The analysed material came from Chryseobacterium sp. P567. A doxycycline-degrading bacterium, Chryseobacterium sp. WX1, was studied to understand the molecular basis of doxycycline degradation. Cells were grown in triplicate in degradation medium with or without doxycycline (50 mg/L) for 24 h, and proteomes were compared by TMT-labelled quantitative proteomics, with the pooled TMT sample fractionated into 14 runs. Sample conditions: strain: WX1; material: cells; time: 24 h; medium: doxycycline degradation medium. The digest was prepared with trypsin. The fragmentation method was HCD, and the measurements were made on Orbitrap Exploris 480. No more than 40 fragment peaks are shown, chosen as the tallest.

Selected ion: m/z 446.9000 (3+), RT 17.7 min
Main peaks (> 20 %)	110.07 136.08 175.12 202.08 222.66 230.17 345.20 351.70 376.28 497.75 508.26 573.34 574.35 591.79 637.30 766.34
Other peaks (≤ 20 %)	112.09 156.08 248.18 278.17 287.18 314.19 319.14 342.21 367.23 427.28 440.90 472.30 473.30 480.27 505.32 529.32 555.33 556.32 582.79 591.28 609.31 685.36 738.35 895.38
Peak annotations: 112.09 (imm. R-NH3); 136.08 (imm. Y); 175.12 (y1); 222.66 (y3++); 230.17 (tag ion); 278.17 (y4-H2O++); 287.18 (y4++); 314.19 (y2-NH3); 345.20 (b1); 351.70 (y5++); 427.28 (y3-NH3); 440.90 (precursor-H2O+++); 480.27 (a2); 497.75 (y7++); 508.26 (b2); 555.33 (y4-H2O); 556.32 (y4-NH3); 573.34 (y4); 582.79 (b7++); 609.31 (a3); 637.30 (b3); 685.36 (y5-NH3); 738.35 (a4); 766.34 (b4); 895.38 (b5)
Peptide: [+229.1629]-DYEEELRR
Match confidence: secure
Mods: a TMT 6/10/11-plex tag on the N-terminus
Formula: C54[13C]4H92N15[15N]O20
Explained intensity: 62%
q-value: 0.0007
Source protein: Endoribonuclease YbeY (ybeY, A0A411DS27)
Residues: 93-100
Precursor neutral mass: 1337.678 Da
Order not fixed by the main ion series: L6-R7